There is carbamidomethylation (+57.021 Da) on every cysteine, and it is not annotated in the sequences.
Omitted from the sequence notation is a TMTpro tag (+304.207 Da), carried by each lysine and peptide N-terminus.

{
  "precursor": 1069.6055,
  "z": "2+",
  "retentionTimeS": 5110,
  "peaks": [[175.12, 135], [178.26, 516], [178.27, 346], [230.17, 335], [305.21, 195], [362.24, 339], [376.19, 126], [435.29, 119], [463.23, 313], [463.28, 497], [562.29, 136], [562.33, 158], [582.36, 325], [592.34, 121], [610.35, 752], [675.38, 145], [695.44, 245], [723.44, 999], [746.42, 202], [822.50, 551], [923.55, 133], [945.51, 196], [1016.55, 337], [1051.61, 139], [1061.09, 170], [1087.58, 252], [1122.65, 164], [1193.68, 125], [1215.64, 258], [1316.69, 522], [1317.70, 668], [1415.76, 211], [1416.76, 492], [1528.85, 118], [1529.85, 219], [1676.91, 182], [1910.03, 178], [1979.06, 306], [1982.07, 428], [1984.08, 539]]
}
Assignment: GTFLVTQAAAQALVSSGGR (0.90)
Formula: C87[13C]7H157N25[15N]2O29
Precursor error: +6.9 ppm
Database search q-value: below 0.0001
Observed mass: 2137.196 Da
Stretches of unproven order: A10-Q11, S16-G18
Fragment assignments: b4 at 723.44; b3 at 610.35; y14 isotope at 1317.70; b5 at 822.50; y14 at 1316.69; b2 at 463.28; b1 at 362.24; y11 at 1016.55; a3 at 582.36; y5 at 463.23; y13 at 1215.64; y12 at 1087.58; a4 at 695.44; y15 at 1415.76; y8 at 746.42; y10 at 945.51; tag ion at 305.21; precursor-NH3(2+) at 1061.09; b8 at 1122.65; y7 at 675.38; b7 at 1051.61; y6 at 562.29; y1 at 175.12; b6 at 923.55; y4 at 376.19; b9 at 1193.68; b3-H2O at 592.34; a2 at 435.29; y16 at 1528.85

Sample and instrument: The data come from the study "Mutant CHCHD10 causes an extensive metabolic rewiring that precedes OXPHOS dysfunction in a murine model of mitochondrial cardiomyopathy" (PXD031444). The sample was sourced from Mus musculus. The sample: material: heart. Proteolytic enzyme: trypsin. Instrument and fragmentation method: Orbitrap Fusion Lumos, HCD.